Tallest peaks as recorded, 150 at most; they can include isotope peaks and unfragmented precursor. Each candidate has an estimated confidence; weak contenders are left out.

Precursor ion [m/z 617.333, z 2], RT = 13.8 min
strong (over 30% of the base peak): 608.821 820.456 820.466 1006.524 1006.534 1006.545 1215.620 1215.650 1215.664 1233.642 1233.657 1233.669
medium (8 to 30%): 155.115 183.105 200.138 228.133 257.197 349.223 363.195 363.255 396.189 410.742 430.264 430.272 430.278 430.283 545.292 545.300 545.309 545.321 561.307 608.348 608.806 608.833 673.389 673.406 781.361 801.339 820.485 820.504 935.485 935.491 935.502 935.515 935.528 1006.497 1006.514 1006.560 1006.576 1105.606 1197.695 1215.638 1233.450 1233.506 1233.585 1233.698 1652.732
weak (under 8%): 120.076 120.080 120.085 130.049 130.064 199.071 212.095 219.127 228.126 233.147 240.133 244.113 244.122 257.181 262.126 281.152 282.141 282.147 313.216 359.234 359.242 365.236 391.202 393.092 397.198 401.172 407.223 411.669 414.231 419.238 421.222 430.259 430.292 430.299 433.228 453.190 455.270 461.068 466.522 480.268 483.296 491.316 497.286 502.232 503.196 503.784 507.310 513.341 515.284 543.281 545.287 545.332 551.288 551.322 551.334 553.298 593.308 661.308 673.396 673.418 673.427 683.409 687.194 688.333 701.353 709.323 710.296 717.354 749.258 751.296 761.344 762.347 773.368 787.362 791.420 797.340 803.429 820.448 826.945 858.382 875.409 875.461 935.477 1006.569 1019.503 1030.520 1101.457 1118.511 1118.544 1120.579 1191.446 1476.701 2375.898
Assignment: QVADFKDALAR
Estimated probability: 99%
Close rivals: nothing close
Theoretical neutral mass: 1232.6513 Da; Explained intensity: 21%; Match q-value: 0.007; Protein match: Ribonuclease T2 (RNASET2, O00584); Position in protein: 164-174; Taxon: Homo sapiens; Observed mass: 1232.651 Da; Residues the ladder does not order: L9-R11
Labelled peaks:
* 120.080 = immonium F
* 200.138 = a2
* 228.133 = b2
* 282.147 = b3-17
* 359.242 = y3
* 396.189 = b4-18
* 410.742 = y7(2+)
* 430.278 = y4
* 545.300 = y5
* 553.298 = y10(2+)
* 608.821 = p-17(2+)
* 673.396 = y6
* 787.362 = b7-17
* 803.429 = y7-17
* 820.466 = y7
* 858.382 = b8-17
* 875.409 = b8
* 935.491 = y8
* 1006.534 = y9
* 1105.606 = y10
* 1233.657 = p

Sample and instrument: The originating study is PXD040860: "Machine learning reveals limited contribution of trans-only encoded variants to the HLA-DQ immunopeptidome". The sample was sourced from Homo sapiens. No protease was added before measurement. Source instrument: TripleTOF 5600.